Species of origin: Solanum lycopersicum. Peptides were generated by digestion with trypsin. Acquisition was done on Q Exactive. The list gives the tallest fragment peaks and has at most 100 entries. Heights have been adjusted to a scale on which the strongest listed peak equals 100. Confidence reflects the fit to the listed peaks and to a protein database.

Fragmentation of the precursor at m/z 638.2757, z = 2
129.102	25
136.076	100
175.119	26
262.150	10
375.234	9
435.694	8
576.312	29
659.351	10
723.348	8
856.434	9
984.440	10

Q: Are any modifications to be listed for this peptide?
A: Yes. To report: oxidation on M5 and oxidation on M6.

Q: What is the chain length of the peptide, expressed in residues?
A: A total of 11 residues.

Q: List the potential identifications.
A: GAYNM[Oxidation]M[Oxidation]SNLSR, 99%

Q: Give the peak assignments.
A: 175.119 y1; 262.150 y2; 375.234 y3; 576.312 y5; 723.348 y6; 435.694 y7++; 659.351 y6-CH4SO; 136.076 imm Y

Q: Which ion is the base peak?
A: The peak at m/z 136.076 belongs to imm Y, i.e. the immonium ion of tyrosine.

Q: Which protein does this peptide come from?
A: Threonine dehydratase 2 biosynthetic, chloroplastic (TD2, P25306), residues 146 to 156.

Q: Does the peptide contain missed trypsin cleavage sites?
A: None present.